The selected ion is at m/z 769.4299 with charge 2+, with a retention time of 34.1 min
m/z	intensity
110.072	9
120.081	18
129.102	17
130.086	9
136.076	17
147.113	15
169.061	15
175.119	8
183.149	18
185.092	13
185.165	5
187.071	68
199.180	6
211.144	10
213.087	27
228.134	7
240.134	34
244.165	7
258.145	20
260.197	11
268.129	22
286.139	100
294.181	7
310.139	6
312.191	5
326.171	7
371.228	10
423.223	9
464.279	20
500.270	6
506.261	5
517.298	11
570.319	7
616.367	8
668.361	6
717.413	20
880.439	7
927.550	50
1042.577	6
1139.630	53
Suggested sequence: EGVLPDPITVQEIK
P(correct): 0.99
Modifications: none
Molecular formula: C69H116N16O23
Calculated mass: 1536.8399 Da
Precursor mass error: +3.5 ppm
Matched intensity: 83%
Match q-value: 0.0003
Fragment assignments:
mz,ion
129.102,y1-H2O
130.086,y1-NH3
147.113,y1
169.061,b2-H2O
183.149,internal LP-CO
185.092,internal PD-CO
187.071,b2
211.144,internal LP
213.087,internal PD
228.134,internal VQ
258.145,a3
260.197,y2
268.129,b3-H2O
286.139,b3
294.181,internal PIT-H2O
310.139,internal PDP
312.191,internal PIT
326.171,internal LPD
371.228,y3-H2O
423.223,internal LPDP
464.279,y8++
500.270,y4-NH3
517.298,y4
570.319,y10++
616.367,y5
668.361,internal PITVQE
717.413,y6
927.550,y8
1042.577,y9
1139.630,y10

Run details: Protease for the digest: trypsin. MS instrument: Q Exactive | fragmentation: HCD.